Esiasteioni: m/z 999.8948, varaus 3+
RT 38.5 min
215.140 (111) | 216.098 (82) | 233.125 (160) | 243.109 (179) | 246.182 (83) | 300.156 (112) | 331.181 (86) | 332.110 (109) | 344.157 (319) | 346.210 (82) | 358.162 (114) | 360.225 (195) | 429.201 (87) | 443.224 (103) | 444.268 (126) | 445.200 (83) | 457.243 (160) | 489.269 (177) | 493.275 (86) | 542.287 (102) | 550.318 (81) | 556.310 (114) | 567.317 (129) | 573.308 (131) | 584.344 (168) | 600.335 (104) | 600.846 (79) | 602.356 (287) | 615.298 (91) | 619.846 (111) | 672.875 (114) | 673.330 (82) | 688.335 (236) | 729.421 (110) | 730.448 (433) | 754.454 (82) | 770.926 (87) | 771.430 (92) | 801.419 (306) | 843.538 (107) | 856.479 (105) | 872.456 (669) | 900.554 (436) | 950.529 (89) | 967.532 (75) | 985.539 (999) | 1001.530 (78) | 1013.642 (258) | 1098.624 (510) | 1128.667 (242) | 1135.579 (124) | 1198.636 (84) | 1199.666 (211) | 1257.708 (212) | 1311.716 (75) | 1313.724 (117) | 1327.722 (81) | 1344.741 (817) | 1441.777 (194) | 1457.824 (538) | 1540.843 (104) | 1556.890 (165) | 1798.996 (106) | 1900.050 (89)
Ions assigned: LT internal (215.140) | TGG internal (216.098) | GGQ internal (243.109) | y2 (246.182) | DIA internal (300.156) | b3 (331.181) | SED internal (332.110) | TGGQ internal (344.157) | LED internal (358.162) | y3 (360.225) | EDIA internal (429.201) | b4 (444.268) | y4 (489.269) | b9^2 (493.275) | b5 (573.308) | y5-18 (584.344) | b11^2 (600.335) | y5 (602.356) | b12-18^2 (619.846) | y12^2 (672.875) | b6 (688.335) | y13^2 (729.421) | y6 (730.448) | b15^2 (770.926) | b15^2 13C (771.430) | b7 (801.419) | y7 (843.538) | b8 (872.456) | y8 (900.554) | y18^2 (950.529) | b9-18 (967.532) | b9 (985.539) | y9 (1013.642) | b10 (1098.624) | y10 (1128.667) | b11 (1199.666) | y11 (1257.708) | b13 (1313.724) | y12-17 (1327.722) | y12 (1344.741) | b14 (1441.777) | y13 (1457.824) | b15 (1540.843) | y14 (1556.890) | y17 (1798.996) | y18 (1900.050)
Likeliest peptide: KAMLEDIAILTGGQVISEDLGIKLENVK
Probability correct: 0.99
Calculated monoisotopic mass: 2996.6468 Da
Bond coverage: 23 of 27
From protein: Chaperonin GroEL (groEL, A0A0K2G9S5)
Location: 285-312
Protein's organism: Nitrospira moscoviensis
Order not fixed by the main ion series: K1-M3, V27-K28

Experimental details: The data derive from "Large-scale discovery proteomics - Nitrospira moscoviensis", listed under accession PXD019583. Sample: Nitrospira moscoviensis. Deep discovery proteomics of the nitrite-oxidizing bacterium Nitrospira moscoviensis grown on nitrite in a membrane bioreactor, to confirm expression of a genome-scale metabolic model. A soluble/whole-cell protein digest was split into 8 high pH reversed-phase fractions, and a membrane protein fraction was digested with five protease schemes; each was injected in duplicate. The sample: strain: M-1; genome: NZ_CP011801.1; material: cells; medium: NOB mineral salts medium with nitrite; setting: membrane bioreactor, steady state; extract: membrane protein fraction (DDM solubilised). Proteins were proteolysed with trypsin. For these measurements the instrument was Q Exactive.